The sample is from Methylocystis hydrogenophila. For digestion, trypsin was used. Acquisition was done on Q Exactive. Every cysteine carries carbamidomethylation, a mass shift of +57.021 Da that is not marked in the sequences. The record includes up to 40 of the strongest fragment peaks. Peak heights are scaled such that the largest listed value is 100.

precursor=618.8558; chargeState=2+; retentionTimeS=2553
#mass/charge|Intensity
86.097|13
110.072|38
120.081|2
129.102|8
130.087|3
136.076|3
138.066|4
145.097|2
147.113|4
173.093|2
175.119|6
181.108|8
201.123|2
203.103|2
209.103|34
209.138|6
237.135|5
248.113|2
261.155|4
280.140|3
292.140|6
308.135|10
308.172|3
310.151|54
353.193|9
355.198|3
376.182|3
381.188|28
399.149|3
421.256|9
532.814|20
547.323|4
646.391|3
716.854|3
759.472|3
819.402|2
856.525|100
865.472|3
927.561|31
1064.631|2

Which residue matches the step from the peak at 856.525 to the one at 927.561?
A gap of 71.036 fits alanine (A), residue mass 71.037.

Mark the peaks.
175.119 -> y1 +R; 547.323 -> y5; 646.391 -> y6 +V; 759.472 -> y7 +I; 856.525 -> y8 +P; 927.561 -> y9 +A; 1064.631 -> y10 +H; 532.814 -> y10++; 173.093 -> b2 +TA; 310.151 -> b3 +H; 381.188 -> b4 +A; 292.140 -> b3-H2O; 145.097 -> a2; 353.193 -> a4; 181.108 -> AH-CO internal; 201.123 -> VT internal; 209.103 -> AH internal; 280.140 -> AHA internal; 86.097 -> imm(L/I); 110.072 -> imm(H)

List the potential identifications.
{"TAHAPIVTIASR": "99%"}

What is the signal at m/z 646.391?
That's y6 at m/z 646.391, in other words the last 6 residues (VTIASR), charge 1+.

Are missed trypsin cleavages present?
No missed sites.